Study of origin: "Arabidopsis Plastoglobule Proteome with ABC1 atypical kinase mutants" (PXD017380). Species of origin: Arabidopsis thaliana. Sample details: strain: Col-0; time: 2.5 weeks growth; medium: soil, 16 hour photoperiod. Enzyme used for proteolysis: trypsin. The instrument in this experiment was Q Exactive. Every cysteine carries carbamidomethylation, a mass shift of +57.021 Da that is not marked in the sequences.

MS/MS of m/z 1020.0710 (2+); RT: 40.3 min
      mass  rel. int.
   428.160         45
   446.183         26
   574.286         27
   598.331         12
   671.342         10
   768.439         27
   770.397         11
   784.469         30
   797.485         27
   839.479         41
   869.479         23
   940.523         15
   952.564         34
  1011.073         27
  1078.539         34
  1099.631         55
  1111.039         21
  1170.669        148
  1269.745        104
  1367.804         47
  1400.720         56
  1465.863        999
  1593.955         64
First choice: ASGTEKPVVAFIAGLTAPPGR
How sure: secure, 99%
PTMs: none | Elemental formula: C92H151N25O27 | Theoretical neutral mass: 2038.1211 Da | Precursor mass error: +3.1 ppm | Bond coverage: 10 of 20 | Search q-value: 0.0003 | Order not shown by the fragments: A1-E5, G14-L15, T16-R21
Interpreted peaks:
y15: 1465.86
y12: 1170.67
y13: 1269.75
y16: 1593.96
y11: 1099.63
y9: 839.48
y10: 952.56
y8: 768.44
prec-H2O 2+: 1011.07
b6: 574.29
y16 2+: 797.49
b9: 869.48
b10: 940.52
y6: 598.33
b7: 671.34